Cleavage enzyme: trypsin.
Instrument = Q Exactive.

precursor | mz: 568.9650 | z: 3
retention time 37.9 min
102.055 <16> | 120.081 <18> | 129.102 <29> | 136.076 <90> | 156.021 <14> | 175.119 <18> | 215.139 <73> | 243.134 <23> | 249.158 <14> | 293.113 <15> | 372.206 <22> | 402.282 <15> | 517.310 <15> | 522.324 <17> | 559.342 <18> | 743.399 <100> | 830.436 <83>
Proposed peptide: EIIYENLSPEDVKR - 90%
Mods: none
Molecular formula: C75H121N19O26
Calculated mass: 1703.8730 Da
Mass error: +0.1 ppm
Explained intensity: 81%
Cleavages seen: 6 of 13
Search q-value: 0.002
Precursor neutral mass: 1703.873 Da
Matched peaks: 743.399: y6 | 136.076: imm(Y) | 830.436: y7 | 215.139: a2 | 243.134: b2 | 372.206: y6++ | 175.119: y1 | 102.055: a1 | 517.310: y4 | 293.113: internal YE | 402.282: y3